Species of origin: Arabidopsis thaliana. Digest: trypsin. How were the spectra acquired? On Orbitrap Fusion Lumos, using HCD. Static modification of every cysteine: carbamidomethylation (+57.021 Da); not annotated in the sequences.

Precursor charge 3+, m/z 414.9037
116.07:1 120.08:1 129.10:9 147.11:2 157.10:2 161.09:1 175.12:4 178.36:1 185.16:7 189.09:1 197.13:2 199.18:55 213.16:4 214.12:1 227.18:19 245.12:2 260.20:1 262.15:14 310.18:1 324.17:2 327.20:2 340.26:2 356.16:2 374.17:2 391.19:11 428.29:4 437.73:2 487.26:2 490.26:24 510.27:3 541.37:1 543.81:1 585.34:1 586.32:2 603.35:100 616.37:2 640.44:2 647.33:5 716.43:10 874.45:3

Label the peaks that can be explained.
129.10: a2
157.10: b2
175.12: y1
324.17: y5^2+
437.73: y7^2+
487.26: y8^2+
510.27: y4
543.81: y9^2+
647.33: y5
874.45: y7

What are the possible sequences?
GVLVNIHYTAR, probability 99%

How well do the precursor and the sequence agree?
The computed m/z is 414.9033; the error is therefore +1.0 ppm.

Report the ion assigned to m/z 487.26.
The peak at m/z 487.26 is assigned to y8^2+, which represents the last 8 residues (VNIHYTAR), charge 2+.